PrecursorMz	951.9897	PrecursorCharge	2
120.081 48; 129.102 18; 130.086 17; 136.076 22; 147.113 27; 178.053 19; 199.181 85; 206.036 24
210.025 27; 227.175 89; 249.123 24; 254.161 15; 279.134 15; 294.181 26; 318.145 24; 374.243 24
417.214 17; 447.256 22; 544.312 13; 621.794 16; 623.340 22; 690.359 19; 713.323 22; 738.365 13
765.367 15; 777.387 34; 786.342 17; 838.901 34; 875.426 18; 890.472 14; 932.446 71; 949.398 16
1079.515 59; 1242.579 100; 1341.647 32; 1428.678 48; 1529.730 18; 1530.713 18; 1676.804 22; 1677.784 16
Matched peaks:
* 147.113 = y1
* 294.181 = y2
* 623.340 = y5
* 738.365 = y6
* 875.426 = y7
* 932.446 = y8
* 1079.515 = y9
* 1242.579 = y10
* 621.794 = y10++
* 1341.647 = y11
* 1428.678 = y12
* 1529.730 = y13
* 765.367 = y13++
* 1676.804 = y14
* 838.901 = y14++
* 227.175 = b2
* 374.243 = b3
* 129.102 = y1-H2O
* 130.086 = y1-NH3
* 544.312 = b5-H2O
* 199.181 = a2
* 249.123 = int(FT)
* 120.081 = immonium F
* 136.076 = immonium Y
Proposed peptide: LIFTSVYFGHDSELFK, probability 99%
Modified residues: none; Elemental formula: C92H131N19O25; Error: +4.5 ppm; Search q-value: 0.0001; From protein: NACHT, LRR and PYD domains-containing protein 9 (NLRP9, Q7RTR0); Position in protein: 664-679; Species: Homo sapiens

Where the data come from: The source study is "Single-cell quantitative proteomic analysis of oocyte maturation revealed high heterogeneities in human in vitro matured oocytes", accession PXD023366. Species of origin: Homo sapiens. Single oocytes lysed in RapiGest, reduced with DTT, alkylated with iodoacetamide, digested with trypsin, desalted on StageTips; label-free LC-MS/MS on a Q Exactive HF. Sample details: material: oocyte (single cell); time: germinal vesicle stage; treatment: none (immature). Digestion protease: trypsin. Which instrument and fragmentation? Q Exactive HF and HCD.